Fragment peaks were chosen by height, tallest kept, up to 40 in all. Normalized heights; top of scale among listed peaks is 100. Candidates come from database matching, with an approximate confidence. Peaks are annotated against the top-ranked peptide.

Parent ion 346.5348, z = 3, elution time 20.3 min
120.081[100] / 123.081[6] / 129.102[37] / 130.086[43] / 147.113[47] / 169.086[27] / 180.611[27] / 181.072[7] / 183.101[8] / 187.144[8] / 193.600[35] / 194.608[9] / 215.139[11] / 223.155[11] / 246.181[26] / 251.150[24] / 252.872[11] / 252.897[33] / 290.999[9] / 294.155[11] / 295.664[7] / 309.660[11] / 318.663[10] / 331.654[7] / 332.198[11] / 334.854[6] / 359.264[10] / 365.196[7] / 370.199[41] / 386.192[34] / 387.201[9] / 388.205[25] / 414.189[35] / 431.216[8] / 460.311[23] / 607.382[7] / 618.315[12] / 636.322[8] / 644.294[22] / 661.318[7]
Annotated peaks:
imm. F 120.081
y1 147.113
y1-NH3 130.086
y1-H2O 129.102
y2 246.181
y4 460.311
b2 294.155
y3 359.264
b3 431.216
y5 607.382
b5-H2O 661.318
b1 181.072
Best candidate: [+43.0058]-HLHFTLVK 0.99
Modified residues: carbamylation on the N-terminus | Chemical formula: C49H76N14O11 | Calculated mass: 1036.5818 Da | Precursor error: +0.7 ppm | Bonds covered: 7 of 7 | Observed mass: 1036.583 Da

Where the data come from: Origin (species): Homo sapiens. Sample details: run type: fraction series; strain: HEK293; material: cells; fraction: 18. Enzyme: trypsin. Acquired with HCD fragmentation.